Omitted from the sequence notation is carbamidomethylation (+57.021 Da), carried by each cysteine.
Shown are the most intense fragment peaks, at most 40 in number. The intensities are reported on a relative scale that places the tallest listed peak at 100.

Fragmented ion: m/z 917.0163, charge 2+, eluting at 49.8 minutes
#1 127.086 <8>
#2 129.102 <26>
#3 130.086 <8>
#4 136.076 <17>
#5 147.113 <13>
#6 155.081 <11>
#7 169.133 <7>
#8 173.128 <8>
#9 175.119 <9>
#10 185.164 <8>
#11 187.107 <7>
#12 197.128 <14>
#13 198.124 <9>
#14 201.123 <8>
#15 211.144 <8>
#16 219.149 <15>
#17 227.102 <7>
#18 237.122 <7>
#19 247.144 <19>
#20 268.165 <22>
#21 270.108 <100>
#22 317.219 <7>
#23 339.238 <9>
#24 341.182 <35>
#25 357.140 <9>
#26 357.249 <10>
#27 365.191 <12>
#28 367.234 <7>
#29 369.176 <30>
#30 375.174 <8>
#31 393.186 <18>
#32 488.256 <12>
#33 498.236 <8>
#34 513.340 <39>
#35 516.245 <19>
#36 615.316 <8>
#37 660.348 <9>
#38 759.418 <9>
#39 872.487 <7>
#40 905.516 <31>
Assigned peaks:
- y1, 147.113
- y3, 317.219
- y5, 513.340
- y9, 905.516
- b2, 201.123
- y1-H2O, 129.102
- y1-NH3, 130.086
- a2, 173.128
First choice: LSPGDVFVIPASHPVAVK (0.90)
Mods: none
Formula: C86H137N21O23
Precursor mass error: -0.9 ppm
Bond coverage: 5 of 17
Residues whose order the peaks leave open: L1-S2, P3-I9, P10-H13, P14-V15, A16-V17

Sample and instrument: Cleaved with trypsin. Fragmentation was carried out by HCD.